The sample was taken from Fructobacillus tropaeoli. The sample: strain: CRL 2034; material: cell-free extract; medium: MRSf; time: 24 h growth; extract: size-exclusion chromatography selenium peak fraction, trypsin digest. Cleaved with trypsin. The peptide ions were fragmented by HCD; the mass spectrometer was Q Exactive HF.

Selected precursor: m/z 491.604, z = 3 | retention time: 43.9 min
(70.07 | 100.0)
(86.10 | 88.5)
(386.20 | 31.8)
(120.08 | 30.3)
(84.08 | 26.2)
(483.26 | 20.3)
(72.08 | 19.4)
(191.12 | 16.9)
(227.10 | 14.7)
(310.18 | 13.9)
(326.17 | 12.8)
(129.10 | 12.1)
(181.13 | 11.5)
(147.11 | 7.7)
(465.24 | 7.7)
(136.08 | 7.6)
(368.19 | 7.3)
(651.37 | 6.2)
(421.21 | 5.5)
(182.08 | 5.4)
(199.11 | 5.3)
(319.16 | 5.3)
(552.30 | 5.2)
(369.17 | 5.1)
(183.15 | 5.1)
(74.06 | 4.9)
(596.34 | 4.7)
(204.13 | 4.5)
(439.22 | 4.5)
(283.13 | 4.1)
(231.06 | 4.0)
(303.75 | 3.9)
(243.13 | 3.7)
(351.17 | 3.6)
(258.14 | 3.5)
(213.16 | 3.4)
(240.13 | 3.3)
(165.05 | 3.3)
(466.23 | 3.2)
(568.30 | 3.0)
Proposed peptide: KEQPLPEVLEYK
How sure: very strong, 99%
Chemical formula: C68H109N15O21
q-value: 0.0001
Organism: Fructobacillus tropaeoli
Order not shown by the fragments: K1-E2, P6-E7
Fragment matches: 70.07 immonium P, 72.08 immonium V, 74.06 y1++, 84.08 immonium K-NH3, 86.10 immonium L/I, 129.10 y1-H2O, 136.08 immonium Y, 147.11 y1, 199.11 internal PE-CO, 213.16 internal VL, 227.10 internal PE, 240.13 b2-H2O, 243.13 internal LE, 258.14 b2, 310.18 y2, 326.17 internal PEV, 368.19 b3-H2O, 369.17 b3-NH3, 386.20 b3, 421.21 y3-H2O, 439.22 y3, 465.24 b4-H2O, 466.23 b4-NH3, 483.26 b4, 552.30 y4, 568.30 internal PEVLE, 596.34 b5, 651.37 y5